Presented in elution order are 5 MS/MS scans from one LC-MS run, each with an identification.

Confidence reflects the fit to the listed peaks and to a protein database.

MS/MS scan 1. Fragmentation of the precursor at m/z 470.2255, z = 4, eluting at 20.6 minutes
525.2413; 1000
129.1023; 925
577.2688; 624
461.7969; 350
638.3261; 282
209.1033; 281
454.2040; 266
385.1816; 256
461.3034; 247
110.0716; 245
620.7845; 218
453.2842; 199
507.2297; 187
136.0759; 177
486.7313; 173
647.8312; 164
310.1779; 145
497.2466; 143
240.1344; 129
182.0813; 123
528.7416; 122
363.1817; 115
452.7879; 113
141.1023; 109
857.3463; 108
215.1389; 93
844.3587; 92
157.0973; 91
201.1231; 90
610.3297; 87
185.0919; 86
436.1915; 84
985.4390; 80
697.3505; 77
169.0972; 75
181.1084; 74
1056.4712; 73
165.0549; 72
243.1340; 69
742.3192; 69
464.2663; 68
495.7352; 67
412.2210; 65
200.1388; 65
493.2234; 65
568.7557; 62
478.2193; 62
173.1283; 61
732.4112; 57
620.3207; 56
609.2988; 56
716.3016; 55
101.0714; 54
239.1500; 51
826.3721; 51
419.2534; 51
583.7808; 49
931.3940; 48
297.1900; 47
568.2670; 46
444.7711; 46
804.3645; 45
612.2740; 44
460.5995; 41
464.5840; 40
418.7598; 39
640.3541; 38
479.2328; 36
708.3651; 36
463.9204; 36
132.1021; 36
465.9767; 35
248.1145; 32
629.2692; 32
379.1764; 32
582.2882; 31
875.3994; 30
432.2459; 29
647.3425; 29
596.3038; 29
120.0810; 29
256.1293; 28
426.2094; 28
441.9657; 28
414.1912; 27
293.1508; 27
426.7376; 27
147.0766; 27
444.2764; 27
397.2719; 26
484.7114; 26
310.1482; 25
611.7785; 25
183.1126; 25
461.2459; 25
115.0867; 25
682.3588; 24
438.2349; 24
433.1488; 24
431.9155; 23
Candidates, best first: {"HATSGALSPAKDC(+57.02)GSQKY": 0.99}
Molecular formula: C78H124N24O28S
Intensity explained: 60%
Protein match: Gap junction alpha-1 protein (GJA1, P17302)
Protein positions: 248-265
Order not fixed by the main ion series: H1-A2, S4-G5, G14-S15
Assignments:
m/z 101.07: imm Q
m/z 110.07: imm H
m/z 136.08: imm Y
m/z 141.10: int(PA-CO)
m/z 147.08: y2-NH3²⁺
m/z 157.10: int(SP-CO)
m/z 169.10: int(PA)
m/z 173.13: int(LS-CO)
m/z 181.11: a2
m/z 182.08: y1
m/z 183.11: int(LS-H2O)
m/z 185.09: int(SP)
m/z 200.14: int(AK)
m/z 201.12: int(LS)
m/z 209.10: b2
m/z 256.13: int(SPA)
m/z 293.15: y2-NH3
m/z 297.19: int(PAK)
m/z 310.15: b3
m/z 310.18: y2
m/z 363.18: b8²⁺
m/z 379.18: b4-H2O
m/z 385.18: y10³⁺
m/z 412.22: int(PAKD)
m/z 414.19: y11³⁺
m/z 426.21: a5
m/z 433.15: int(C(+57.02)GSQ)
m/z 436.19: b5-H2O
m/z 438.23: y3
m/z 454.20: b5
m/z 484.71: y8-NH3²⁺
m/z 493.22: y8²⁺
m/z 497.25: a6
m/z 507.23: b6-H2O
m/z 525.24: b6
m/z 528.74: y9²⁺
m/z 568.27: y10-H2O²⁺
m/z 568.76: y10-NH3²⁺
m/z 577.27: y10²⁺
m/z 582.29: y5
m/z 610.33: a7
m/z 611.78: y11-H2O²⁺
m/z 612.27: y11-NH3²⁺
m/z 620.32: b7-H2O
m/z 620.78: y11²⁺
m/z 629.27: int(PAKDC(+57.02)G)
m/z 638.33: b7
m/z 742.32: y6
m/z 857.35: y7
m/z 985.44: y8
m/z 1056.47: y9

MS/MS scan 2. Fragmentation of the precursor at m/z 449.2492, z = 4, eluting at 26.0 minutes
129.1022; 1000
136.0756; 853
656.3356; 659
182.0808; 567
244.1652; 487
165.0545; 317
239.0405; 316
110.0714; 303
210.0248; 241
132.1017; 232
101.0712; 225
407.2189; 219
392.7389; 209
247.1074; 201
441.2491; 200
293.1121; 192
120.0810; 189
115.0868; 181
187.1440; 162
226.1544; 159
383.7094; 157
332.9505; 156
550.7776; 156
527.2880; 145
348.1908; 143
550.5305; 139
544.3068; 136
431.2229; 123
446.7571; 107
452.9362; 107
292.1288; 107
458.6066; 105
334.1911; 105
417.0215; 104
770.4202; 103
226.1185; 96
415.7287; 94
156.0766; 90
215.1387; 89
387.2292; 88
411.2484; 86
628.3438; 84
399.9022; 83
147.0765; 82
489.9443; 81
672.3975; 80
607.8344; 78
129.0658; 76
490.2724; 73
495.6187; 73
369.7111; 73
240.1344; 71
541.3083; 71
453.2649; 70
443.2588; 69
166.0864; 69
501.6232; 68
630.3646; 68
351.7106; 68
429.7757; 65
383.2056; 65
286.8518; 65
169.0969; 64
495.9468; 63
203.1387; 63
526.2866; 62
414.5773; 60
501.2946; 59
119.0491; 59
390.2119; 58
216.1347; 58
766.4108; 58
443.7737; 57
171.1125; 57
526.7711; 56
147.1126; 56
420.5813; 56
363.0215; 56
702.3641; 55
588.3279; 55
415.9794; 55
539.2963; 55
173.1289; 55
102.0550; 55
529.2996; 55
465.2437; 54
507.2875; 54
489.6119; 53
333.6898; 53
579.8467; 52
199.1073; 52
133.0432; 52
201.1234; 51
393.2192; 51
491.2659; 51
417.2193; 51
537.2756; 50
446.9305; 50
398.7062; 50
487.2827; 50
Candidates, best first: {"SSKQIKTISGKTPQQY": 0.99}
Molecular formula: C78H132N22O26
Intensity explained: 24%
Protein match: Gamma-aminobutyric acid type B receptor subunit 2 (GABBR2, O75899)
Protein positions: 323-338
Order not fixed by the main ion series: S1-Q4, G10-K11
Assignments:
m/z 101.07: imm Q
m/z 136.08: imm Y
m/z 147.08: a2
m/z 182.08: y1
m/z 292.13: y2-H2O
m/z 293.11: y2-NH3
m/z 387.23: b7²⁺
m/z 420.58: b12³⁺
m/z 431.22: b4
m/z 443.77: b8²⁺
m/z 452.94: b13³⁺
m/z 487.28: b9²⁺
m/z 495.62: b14³⁺
m/z 507.29: b10-NH3²⁺
m/z 527.29: b5-NH3
m/z 544.31: b5
m/z 579.85: b11²⁺
m/z 630.36: b12²⁺
m/z 672.40: b6

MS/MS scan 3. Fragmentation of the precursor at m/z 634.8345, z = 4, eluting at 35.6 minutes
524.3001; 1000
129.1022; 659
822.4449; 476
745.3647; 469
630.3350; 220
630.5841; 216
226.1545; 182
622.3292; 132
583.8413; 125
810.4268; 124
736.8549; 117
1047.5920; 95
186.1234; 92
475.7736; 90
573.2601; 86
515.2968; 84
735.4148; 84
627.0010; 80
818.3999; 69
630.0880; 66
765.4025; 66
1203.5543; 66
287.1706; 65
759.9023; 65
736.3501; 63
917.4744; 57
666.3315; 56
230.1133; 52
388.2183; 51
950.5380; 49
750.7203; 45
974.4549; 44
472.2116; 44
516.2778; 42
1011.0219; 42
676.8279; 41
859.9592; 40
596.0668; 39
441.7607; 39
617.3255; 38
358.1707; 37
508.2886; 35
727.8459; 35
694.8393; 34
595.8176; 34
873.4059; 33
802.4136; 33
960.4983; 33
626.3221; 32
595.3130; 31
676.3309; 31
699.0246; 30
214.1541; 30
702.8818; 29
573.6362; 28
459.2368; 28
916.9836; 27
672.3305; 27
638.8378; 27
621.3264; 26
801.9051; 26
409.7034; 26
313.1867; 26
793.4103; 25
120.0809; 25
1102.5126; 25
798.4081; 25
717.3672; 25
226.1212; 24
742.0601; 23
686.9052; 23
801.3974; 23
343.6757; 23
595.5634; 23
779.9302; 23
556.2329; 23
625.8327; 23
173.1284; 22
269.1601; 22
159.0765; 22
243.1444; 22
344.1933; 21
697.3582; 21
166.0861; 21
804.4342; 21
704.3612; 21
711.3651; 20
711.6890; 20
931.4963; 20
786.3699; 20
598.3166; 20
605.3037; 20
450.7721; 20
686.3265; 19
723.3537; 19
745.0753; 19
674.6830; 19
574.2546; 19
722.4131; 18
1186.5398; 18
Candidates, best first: {"TGKTQTSNVTNKNDPKSINSRVF": 0.99}
Molecular formula: C106H178N34O38
Intensity explained: 67%
Protein match: RNA-binding Raly-like protein (RALYL, Q86SE5)
Protein positions: 2-24
Order not fixed by the main ion series: T1-G2, N13-D14, S20-V22
Assignments:
m/z 120.08: imm F
m/z 159.08: b2
m/z 166.09: y1
m/z 186.12: int(GK)
m/z 226.15: int(PK)
m/z 230.11: int(TQ)
m/z 243.14: int(NK)
m/z 269.16: b3-H2O
m/z 287.17: b3
m/z 313.19: int(PKS)
m/z 343.68: b7-H2O²⁺
m/z 344.19: int(TNK)
m/z 358.17: int(KND)
m/z 388.22: b4
m/z 409.70: b8²⁺
m/z 459.24: b9²⁺
m/z 472.21: int(NKND)
m/z 475.77: y8²⁺
m/z 508.29: y4
m/z 515.30: y9-H2O²⁺
m/z 516.28: b5
m/z 524.30: y9²⁺
m/z 595.31: y21⁴⁺
m/z 595.56: y21⁴⁺ isotope
m/z 595.82: y21⁴⁺ 2nd isotope
m/z 596.07: y21⁴⁺ 3rd isotope
m/z 605.30: y5-NH3
m/z 617.33: b6
m/z 622.33: y5
m/z 630.34: prec-H2O⁴⁺
m/z 630.58: prec-H2O⁴⁺ isotope
m/z 638.84: y11²⁺
m/z 702.88: y12²⁺
m/z 704.36: b7
m/z 735.41: y6
m/z 736.85: b14-NH3²⁺
m/z 745.36: b14²⁺
m/z 750.72: y20³⁺
m/z 759.90: y13²⁺
m/z 793.41: y21³⁺
m/z 804.43: y7-H2O
m/z 810.43: y14²⁺
m/z 818.40: b8
m/z 822.44: y7
m/z 859.96: y15²⁺
m/z 916.98: y16²⁺
m/z 917.47: b9
m/z 950.54: y8
m/z 960.50: y17²⁺
m/z 1011.02: y18²⁺
m/z 1047.59: y9

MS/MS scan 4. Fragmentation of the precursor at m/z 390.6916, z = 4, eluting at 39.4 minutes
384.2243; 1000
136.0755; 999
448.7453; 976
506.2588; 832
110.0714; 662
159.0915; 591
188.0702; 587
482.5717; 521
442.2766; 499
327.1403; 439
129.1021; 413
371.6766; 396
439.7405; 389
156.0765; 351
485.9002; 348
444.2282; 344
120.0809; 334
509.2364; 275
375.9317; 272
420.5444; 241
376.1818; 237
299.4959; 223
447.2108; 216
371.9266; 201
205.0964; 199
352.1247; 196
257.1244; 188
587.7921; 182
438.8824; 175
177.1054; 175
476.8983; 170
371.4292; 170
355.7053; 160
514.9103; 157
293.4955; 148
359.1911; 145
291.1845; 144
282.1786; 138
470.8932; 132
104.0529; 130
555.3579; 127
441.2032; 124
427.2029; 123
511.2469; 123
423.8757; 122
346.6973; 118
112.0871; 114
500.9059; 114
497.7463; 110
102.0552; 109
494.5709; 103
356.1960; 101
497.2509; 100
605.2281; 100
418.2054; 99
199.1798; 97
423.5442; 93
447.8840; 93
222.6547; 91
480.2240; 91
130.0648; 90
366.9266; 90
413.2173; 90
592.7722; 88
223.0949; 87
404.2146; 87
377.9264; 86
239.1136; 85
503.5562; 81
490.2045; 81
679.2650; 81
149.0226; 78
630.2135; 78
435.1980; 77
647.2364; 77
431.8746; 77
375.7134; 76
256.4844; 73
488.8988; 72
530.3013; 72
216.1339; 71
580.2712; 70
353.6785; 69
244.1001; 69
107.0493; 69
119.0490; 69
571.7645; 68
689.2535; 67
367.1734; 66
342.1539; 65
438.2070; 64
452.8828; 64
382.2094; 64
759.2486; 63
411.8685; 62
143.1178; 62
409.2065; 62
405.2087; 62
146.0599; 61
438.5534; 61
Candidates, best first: {"NDRYDEIRRHW": 0.99}
Molecular formula: C67H98N24O20
Intensity explained: 41%
Protein match: Large ribosomal subunit protein eL8 (RPL7A, P62424)
Protein positions: 227-237
Order not fixed by the main ion series: I7-R9
Assignments:
m/z 102.06: imm E
m/z 110.07: imm H
m/z 112.09: imm R-NH3
m/z 136.08: imm Y
m/z 159.09: imm W
m/z 205.10: y1
m/z 256.48: y5³⁺
m/z 299.50: y6³⁺
m/z 342.15: y2
m/z 375.71: y5-NH3²⁺
m/z 384.22: y5²⁺
m/z 435.20: int(DRY)
m/z 439.74: y6-H2O²⁺
m/z 444.23: y9³⁺
m/z 448.75: y6²⁺
m/z 482.57: y10³⁺
m/z 497.25: y7-H2O²⁺
m/z 497.75: y7-NH3²⁺
m/z 506.26: y7²⁺
m/z 587.79: y8²⁺
m/z 647.24: b5-NH3

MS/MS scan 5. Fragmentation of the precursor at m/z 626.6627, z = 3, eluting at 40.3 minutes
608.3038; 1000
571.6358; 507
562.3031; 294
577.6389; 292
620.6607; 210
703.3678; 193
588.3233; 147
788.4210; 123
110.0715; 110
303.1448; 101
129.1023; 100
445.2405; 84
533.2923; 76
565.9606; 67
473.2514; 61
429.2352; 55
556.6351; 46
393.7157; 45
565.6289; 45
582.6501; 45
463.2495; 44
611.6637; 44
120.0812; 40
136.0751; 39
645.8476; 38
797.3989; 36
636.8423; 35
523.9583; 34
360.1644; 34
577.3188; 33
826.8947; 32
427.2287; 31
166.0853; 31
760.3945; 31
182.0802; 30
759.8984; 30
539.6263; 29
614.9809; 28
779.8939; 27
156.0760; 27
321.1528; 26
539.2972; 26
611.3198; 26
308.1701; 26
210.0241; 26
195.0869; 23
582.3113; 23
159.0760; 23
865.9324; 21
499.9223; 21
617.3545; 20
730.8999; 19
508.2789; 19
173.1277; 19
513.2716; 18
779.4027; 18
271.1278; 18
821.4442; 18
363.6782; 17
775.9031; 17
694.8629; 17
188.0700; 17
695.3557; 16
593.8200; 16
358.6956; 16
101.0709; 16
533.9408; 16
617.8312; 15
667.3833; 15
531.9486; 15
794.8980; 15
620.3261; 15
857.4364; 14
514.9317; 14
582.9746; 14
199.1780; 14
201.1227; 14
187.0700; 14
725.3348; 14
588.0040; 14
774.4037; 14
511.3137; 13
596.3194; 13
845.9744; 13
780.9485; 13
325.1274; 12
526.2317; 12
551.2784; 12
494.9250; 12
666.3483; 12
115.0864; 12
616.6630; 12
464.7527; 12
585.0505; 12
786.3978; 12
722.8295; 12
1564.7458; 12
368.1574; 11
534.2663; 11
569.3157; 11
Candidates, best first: {"DGRGPSRVISKHDLGHF": 0.90}
Molecular formula: C81H128N28O24
Intensity explained: 24%
Protein match: Flavin reductase (NADPH) (BLVRB, P30043)
Protein positions: 168-184
Order not fixed by the main ion series: D1-R7, V8-S10
Assignments:
m/z 110.07: imm H
m/z 120.08: imm F
m/z 156.08: b3-H2O²⁺
m/z 166.09: y1
m/z 303.14: y2
m/z 308.17: int(LGH)
m/z 360.16: y3
m/z 363.68: b7²⁺
m/z 473.25: y4
m/z 513.27: b10²⁺
m/z 577.32: b11²⁺
m/z 620.66: prec-H2O³⁺
m/z 636.84: b12-H2O²⁺
m/z 645.85: b12²⁺
m/z 694.86: b13-NH3²⁺
m/z 703.37: b13²⁺
m/z 725.33: y6
m/z 759.90: b14²⁺
m/z 760.39: b14²⁺ isotope
m/z 779.40: b15-H2O²⁺
m/z 779.89: b15-NH3²⁺
m/z 788.42: b15²⁺

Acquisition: Sample source (organism): Homo sapiens. Experimental condition: material: prefrontal cortex, sarkosyl-insoluble filament extract; clinical group: FTLD-TDP type C; extract: sarkosyl-insoluble, chymotrypsin digest; fraction: 4. The proteins were cleaved with chymotrypsin. Fragment spectra were generated by HCD and measured on Q Exactive Plus.